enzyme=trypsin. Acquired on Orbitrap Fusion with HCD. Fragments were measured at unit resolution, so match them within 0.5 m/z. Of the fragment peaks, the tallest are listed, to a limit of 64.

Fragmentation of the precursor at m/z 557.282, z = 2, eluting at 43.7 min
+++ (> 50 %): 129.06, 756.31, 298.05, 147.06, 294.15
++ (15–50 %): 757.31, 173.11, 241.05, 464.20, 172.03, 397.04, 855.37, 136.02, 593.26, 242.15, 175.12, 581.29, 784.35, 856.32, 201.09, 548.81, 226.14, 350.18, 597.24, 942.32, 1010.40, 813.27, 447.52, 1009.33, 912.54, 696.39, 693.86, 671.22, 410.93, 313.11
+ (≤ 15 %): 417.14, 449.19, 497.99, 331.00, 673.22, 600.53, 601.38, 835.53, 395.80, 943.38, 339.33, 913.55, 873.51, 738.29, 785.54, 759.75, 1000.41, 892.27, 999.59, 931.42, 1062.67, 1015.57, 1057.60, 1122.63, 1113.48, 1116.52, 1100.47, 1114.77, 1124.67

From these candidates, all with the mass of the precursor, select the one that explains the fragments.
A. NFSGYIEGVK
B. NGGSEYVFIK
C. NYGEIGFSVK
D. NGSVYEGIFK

Best fit: D

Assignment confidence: 0.99
Peak annotations: 129.06 [y1-H2O], 756.31 [y6], 147.06 [y1], 294.15 [y2], 757.31 [y6 M+1], 241.05 [b3-H2O], 464.20 [y4], 172.03 [b2], 855.37 [y7], 136.02 [Imm-Y], 593.26 [y5], 942.32 [y8], 943.38 [y8 M+1], 738.29 [y6-H2O], 999.59 [y9]